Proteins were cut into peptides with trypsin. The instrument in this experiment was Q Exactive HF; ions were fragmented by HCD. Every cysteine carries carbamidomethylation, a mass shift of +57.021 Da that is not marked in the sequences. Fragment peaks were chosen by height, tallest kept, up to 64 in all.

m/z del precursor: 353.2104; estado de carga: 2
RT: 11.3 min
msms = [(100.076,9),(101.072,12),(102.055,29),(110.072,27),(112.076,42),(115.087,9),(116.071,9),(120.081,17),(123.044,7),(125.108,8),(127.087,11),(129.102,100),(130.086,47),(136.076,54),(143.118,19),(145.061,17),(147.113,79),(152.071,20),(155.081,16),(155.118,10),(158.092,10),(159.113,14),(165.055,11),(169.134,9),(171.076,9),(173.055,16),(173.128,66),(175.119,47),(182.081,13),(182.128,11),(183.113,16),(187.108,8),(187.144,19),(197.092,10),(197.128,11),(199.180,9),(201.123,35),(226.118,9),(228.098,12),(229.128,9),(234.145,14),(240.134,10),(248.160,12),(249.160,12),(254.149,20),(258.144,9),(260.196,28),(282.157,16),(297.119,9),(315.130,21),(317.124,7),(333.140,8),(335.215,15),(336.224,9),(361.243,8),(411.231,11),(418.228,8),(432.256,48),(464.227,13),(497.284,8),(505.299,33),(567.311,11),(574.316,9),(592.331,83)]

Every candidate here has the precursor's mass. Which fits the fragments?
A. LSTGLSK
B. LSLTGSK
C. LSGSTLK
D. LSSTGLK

C fits best. Matched b and y ions: 5 for A, 5 for B, 7 for C and 5 for D.

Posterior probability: 98%
Marked peaks:
* 129.102 = y1-18
* 130.086 = y1-17
* 147.113 = y1
* 173.128 = a2
* 183.113 = b2-18
* 201.123 = b2
* 240.134 = b3-18
* 258.144 = b3
* 260.196 = y2
* 333.140 = internal-SGST
* 361.243 = y3
* 505.299 = y5
* 574.316 = y6-18
* 592.331 = y6